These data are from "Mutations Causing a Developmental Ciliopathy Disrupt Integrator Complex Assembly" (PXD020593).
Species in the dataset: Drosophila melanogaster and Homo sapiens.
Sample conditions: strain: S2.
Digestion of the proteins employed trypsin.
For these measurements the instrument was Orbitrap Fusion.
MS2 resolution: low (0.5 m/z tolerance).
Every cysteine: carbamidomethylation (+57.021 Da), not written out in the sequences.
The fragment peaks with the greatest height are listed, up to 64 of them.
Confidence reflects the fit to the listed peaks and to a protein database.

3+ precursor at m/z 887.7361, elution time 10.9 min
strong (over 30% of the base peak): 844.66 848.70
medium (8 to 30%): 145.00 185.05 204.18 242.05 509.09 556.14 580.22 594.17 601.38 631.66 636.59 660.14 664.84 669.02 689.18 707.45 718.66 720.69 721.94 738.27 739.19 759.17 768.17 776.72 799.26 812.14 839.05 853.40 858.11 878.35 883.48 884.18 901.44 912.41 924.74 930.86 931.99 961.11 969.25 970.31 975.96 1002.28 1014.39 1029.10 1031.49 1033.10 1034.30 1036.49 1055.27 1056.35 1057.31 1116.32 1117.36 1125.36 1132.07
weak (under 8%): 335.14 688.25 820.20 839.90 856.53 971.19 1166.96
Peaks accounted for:
204.18  y2 +GK
335.14  y3 +M
509.09  y5 +SS
580.22  y6 +A
738.27  y8 +SA
912.41  y10 +SS
969.25  y11 +G
1056.35  y12 +S
1116.32  y25 2+
185.05  b2 +LA
856.53  b9
1014.39  b11 +AS
739.19  y8 13C
970.31  y11 13C
Leading candidate: LATGSTTSHASTSSTSGASGSSSAASSMGK
Certainty: 99%
Modified residues: none
Monoisotopic mass: 2660.1831 Da
Precursor error: +1.2 ppm
Share of listed intensity explained: 22%
Bonds covered: 12 of 29
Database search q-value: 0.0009
Protein: AT07979p2 (lmgB, Q9VLJ5)
Protein positions: 236-265
Protein's organism: Drosophila melanogaster
Neutral mass: 2660.186 Da